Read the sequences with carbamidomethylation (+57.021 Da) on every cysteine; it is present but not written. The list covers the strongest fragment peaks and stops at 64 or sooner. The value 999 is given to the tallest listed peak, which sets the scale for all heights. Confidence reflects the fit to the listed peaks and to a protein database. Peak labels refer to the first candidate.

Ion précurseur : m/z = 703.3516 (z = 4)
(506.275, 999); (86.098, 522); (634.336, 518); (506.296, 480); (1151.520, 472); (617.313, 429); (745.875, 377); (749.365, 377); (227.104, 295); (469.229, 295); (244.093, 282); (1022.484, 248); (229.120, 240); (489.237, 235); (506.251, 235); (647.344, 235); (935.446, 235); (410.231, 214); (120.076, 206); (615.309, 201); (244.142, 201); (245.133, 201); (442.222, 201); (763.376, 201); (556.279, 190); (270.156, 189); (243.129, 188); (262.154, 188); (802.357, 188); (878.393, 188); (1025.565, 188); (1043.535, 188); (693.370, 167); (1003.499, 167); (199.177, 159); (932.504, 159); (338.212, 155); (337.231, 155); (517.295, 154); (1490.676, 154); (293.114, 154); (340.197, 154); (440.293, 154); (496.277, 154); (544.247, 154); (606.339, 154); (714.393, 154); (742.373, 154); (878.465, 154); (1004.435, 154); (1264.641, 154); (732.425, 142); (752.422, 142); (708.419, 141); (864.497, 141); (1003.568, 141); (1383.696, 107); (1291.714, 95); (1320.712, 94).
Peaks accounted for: {"imm L/I": 86.098, "y2-H2O": 244.142, "y2": 262.154, "internal PELE": 469.229, "y4-NH3": 489.237, "y4": 506.275, "y5-NH3": 617.313, "y5": 634.336, "b6": 647.344, "y6": 749.365, "y7": 878.393, "b9": 1003.499, "y9-H2O": 1004.435, "y10": 1151.520, "b12": 1320.712, "y13": 1490.676}
Candidates: {"AGIYEILNELGFPELESGEDQPFSR": "90%"}
Modified residues: none
Theoretical neutral mass: 2809.3447 Da
Precursor mass error: +11.6 ppm
Explained intensity: 39%
Cleavages seen: 9 of 24
From protein: Paladin (PALD1, Q9ULE6)
Protein positions: 811-835
Taxon: Homo sapiens
Observed mass: 2809.377 Da
Order not fixed by the main ion series: A1-I6, L7-E9, L10-F12, P13-L15, E16-G18, P22-F23, S24-R25

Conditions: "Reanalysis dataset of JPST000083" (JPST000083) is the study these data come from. Sample: Homo sapiens. The sample: strain: 414C2 induced pluripotent stem cell line; material: cells. Proteolysis was carried out with trypsin. Which instrument? TripleTOF 5600.